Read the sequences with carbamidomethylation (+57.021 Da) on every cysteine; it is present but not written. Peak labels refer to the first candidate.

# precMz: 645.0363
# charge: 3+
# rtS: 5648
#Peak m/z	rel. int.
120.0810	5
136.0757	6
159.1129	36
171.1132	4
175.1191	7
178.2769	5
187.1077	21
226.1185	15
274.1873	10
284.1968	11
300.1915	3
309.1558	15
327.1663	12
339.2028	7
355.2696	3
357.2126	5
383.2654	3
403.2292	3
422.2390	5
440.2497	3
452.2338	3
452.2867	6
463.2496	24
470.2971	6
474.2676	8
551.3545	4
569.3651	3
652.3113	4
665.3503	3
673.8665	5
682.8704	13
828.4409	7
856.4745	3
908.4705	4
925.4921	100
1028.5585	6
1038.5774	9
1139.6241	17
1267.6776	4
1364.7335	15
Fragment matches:
  159.1129 a2
  171.1132 int. LG
  175.1191 y1
  187.1077 b2
  226.1185 int. PQ
  274.1873 y2
  284.1968 int. LGL
  300.1915 b3
  309.1558 int. PQT-H2O
  327.1663 int. PQT
  339.2028 b4-H2O
  357.2126 b4
  383.2654 int. VLGL
  403.2292 y3
  440.2497 int. PQTL
  452.2338 int. PK(+226.08)
  452.2867 b5-H2O
  463.2496 y6^2+
  470.2971 b5
  474.2676 y4
  551.3545 b6-H2O
  569.3651 b6
  652.3113 int. PK(+226.08)AE
  673.8665 y10-H2O^2+
  682.8704 y10^2+
  828.4409 y5
  908.4705 y6-NH3
  925.4921 y6
  1038.5774 y7
  1139.6241 y8
  1267.6776 y9
  1364.7335 y10
Sequence: SVLGLVPQTLPK(+226.08)AEVR (prob. 90%)
Mods: biotinylation on K12; Elemental formula: C87H149N23O24S; Backbone bonds with an ion: 14 of 15; Protein match: Zinc finger protein 687 (Znf687, Q9D2D7); Protein positions: 440-455; Organism: Mus musculus; Order taken from the database: S1-V2

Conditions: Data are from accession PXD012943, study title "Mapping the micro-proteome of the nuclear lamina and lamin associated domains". Sample origin: Mus musculus. Nuclei isolated, lysed in urea, trypsin digested, biotinylated peptides enriched with anti-biotin antibody (BioSITe), C18 desalted; nanoLC-MS/MS on Orbitrap Fusion Lumos, 95 min gradient, HCD. Protein digestion was performed with trypsin. Fragmented by HCD.